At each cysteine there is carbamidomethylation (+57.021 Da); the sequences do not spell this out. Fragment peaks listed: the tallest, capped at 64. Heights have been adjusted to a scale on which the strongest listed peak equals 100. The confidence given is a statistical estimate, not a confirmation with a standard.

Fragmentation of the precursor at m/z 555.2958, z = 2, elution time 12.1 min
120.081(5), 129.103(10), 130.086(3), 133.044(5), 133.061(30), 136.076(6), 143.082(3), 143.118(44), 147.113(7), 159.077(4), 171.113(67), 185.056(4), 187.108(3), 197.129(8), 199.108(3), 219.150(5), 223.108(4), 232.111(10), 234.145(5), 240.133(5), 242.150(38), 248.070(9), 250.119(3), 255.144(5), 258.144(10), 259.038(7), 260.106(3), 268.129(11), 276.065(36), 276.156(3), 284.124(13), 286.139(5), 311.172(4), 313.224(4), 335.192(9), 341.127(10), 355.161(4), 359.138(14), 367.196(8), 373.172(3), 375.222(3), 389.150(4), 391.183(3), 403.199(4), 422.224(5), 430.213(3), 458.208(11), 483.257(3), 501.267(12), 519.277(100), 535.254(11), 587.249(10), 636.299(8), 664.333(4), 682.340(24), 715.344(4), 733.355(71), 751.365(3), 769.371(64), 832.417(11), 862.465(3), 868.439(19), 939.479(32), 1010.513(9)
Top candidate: VAAVSYPSTSK
Match confidence: firm, 99%
Other contenders: none in contention
PTMs: none | Calculated mass: 1108.5764 Da | Precursor error: +0.5 ppm | Intensity explained: 59% | Bonds covered: 10 of 10 | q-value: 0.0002 | Measured neutral mass: 1108.577 Da | Order not fixed by the main ion series: none
Peak labels: 519.277 y5 | 171.113 b2 | 769.371 y7 | 143.118 a2 | 242.150 b3 | 939.479 y9 | 682.340 y6 | 868.439 y8 | 501.267 y5-H2O | 268.129 internal PST-H2O | 258.144 internal AVS | 129.103 y1-H2O | 1010.513 y10 | 335.192 y3 | 147.113 y1 | 136.076 immonium Y | 240.133 internal AVS-H2O | 234.145 y2 | 286.139 internal PST | 422.224 y4 | 664.333 y6-H2O | 373.172 internal PSTS | 751.365 y7-H2O | 143.082 internal AA | 130.086 y1-NH3 | 187.108 internal VS

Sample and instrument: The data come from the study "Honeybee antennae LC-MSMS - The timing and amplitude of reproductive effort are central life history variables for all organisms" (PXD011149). Origin (species): Apis mellifera. Cleavage enzyme: trypsin. The spectra were recorded on Q Exactive.